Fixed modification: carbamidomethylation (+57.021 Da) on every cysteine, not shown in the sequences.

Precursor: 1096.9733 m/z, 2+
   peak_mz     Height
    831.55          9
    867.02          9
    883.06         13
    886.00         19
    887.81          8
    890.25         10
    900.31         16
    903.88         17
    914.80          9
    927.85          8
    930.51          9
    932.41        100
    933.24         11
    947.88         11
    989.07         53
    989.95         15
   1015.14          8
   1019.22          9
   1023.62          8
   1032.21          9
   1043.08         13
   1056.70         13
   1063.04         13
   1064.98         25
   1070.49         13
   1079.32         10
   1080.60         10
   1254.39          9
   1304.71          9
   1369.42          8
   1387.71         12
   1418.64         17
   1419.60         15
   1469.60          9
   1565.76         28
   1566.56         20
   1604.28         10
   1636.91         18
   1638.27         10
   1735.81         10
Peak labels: y7 at 831.55 | y8 +V at 930.51 | y12 at 1418.64 | y13 +M(ox) at 1565.76 | y14 +A at 1636.91 | y16++ +PE at 932.41 | y17++ +N at 989.07 | b8 at 890.25 | b9 +E at 1019.22 | y12 M+1 at 1419.60
Candidate peptides: {"SENPEAM(ox)DEDEVEEIAEIK": "99%"}
Modifications: oxidation on M7
Formula: C89H141N21O41S
Calculated monoisotopic mass: 2191.9315 Da
Explained intensity: 43%
Bond coverage: 9 of 18
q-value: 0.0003
Protein match: Uncharacterized protein (KP509_02G031700, A0A8T2V4F6)
Residues: 722-740
Observed mass: 2191.932 Da
Stretches of unproven order: S1-E2, P4-E5, D10-E11, E13-K19

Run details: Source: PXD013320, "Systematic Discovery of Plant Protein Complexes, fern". The biological material was derived from Ceratopteris richardii. The sample: run type: fraction series; material: frond extract; extract: native extract, size exclusion chromatography. The peptides come from proteins digested with trypsin. For these measurements the instrument was Orbitrap Fusion. Fragment m/z values are accurate only to about 0.5.